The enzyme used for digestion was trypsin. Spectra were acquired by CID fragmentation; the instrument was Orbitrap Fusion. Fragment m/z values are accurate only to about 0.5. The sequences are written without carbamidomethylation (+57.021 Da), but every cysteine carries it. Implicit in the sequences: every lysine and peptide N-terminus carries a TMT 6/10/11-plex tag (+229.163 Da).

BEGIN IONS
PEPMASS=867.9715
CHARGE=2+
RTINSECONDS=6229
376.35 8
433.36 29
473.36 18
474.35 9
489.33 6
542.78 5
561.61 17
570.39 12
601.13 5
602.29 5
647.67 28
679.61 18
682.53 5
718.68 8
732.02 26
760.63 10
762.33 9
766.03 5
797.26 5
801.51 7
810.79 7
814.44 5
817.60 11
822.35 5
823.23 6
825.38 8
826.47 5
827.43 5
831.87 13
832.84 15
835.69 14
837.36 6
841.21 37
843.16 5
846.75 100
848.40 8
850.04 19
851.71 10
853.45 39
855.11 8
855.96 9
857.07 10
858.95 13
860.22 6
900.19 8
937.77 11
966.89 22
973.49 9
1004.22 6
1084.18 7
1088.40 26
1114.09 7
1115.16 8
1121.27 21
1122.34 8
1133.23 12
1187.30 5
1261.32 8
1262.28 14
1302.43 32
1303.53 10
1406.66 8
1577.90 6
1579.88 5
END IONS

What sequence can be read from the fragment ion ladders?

The 2+ precursor ion, m/z 867.9715, has neutral mass 1733.928 Da.

With water plus a proton (19.018) as the starting point, the y ladder from the C-terminus reads:
y1 376.35: +357.33 = K(+229.16)
y2 433.36: +57.01 = G
y? 762.33: +328.97 = a gap (residues unknown)
y? 1004.22: +241.89 = a gap that could be E + L/I, or N + Q
y? 1133.23: +129.01 = E
y? 1406.66: +273.43 = a gap that could be C(+57.02) + L/I, or S + W
Spacing between the final y ion and MH+: 328.28 = V with the terminal +229.16

The b ions, taken from the N-terminus, build up from a proton (1.007):
b2 489.33: +488.32 = a gap that could be C(+57.02) + V, or M + Q, after taking off the terminal +229.16
b3 602.29: +112.96 = L/I
b5 860.22: +257.93 = possibly E + E
b6 973.49: +113.27 = L/I
b7 1088.40: +114.91 = D
b8 1187.30: +98.90 = V
b9 1302.43: +115.13 = D
(MH+ - H2O) less the final b ion: 414.50 = a gap that could be G + K(+229.16)

Joining the ladders at b 489.33 and y 1406.66: 160.05 = C(+57.02)
Joining the ladders at b 860.22 and y 1004.22: 128.50 = E

It matches VCIEEIDVDGK, which is 1733.928 Da by calculation. The masses do not tell L from I, so that choice is not read from the ladders.

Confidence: confident, 99%
Fragment assignments: 376.35 y1; 433.36 y2; 489.33 b2; 602.29 b3; 762.33 y5; 858.95 parent-H2O^2; 860.22 b5; 973.49 b6; 1004.22 y7; 1088.40 b7; 1133.23 y8; 1187.30 b8; 1302.43 b9; 1303.53 b9 13C; 1406.66 y10